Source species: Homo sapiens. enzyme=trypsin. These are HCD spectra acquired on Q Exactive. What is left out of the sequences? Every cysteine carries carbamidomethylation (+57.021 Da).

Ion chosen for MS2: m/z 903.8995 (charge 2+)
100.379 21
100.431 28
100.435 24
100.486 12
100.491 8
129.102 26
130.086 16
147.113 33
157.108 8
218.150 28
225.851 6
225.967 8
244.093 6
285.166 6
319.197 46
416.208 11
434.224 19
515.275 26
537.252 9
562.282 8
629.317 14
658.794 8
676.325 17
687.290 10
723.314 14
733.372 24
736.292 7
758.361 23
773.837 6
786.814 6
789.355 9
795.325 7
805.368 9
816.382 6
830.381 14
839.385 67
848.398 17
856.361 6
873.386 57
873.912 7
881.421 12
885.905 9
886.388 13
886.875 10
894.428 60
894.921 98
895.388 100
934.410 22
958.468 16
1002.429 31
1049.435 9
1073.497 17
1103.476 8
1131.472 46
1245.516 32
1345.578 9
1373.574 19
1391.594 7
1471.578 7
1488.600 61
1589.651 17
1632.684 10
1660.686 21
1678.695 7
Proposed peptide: RQMVNEDEENQDTAK [very strong]
Chemical formula: C70H115N23O31S
Monoisotopic mass: 1805.7850 Da
Error: -0.3 ppm
Intensity explained: 59%
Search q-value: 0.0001
Protein's organism: Homo sapiens
Annotation: 147.11 -> y1, 218.15 -> y2, 319.20 -> y3, 434.22 -> y4, 562.28 -> y5, 676.33 -> y6, 805.37 -> y7, 934.41 -> y8, 1049.44 -> y9, 1391.59 -> y12, 285.17 -> b2, 416.21 -> b3, 515.28 -> b4, 629.32 -> b5, 758.36 -> b6, 873.39 -> b7, 1002.43 -> b8, 1131.47 -> b9, 1245.52 -> b10, 1373.57 -> b11, 687.29 -> b11++, 1488.60 -> b12, 1589.65 -> b13, 795.33 -> b13++, 1660.69 -> b14, 129.10 -> y1-H2O, 130.09 -> y1-NH3, 1632.68 -> y14-H2O, 856.36 -> b7-NH3, 1471.58 -> b12-NH3, 736.29 -> b12-NH3++, 786.81 -> b13-NH3++, 1103.48 -> a9, 1345.58 -> a11, 895.39 -> p-NH3++, 244.09 -> internal-NE
Probably co-isolated: RGETSGRVDDNEETIK/2 at m/z 903.43, with 733.37 -> y6, 848.40 -> y7, 958.47 -> b9, 1073.50 -> b10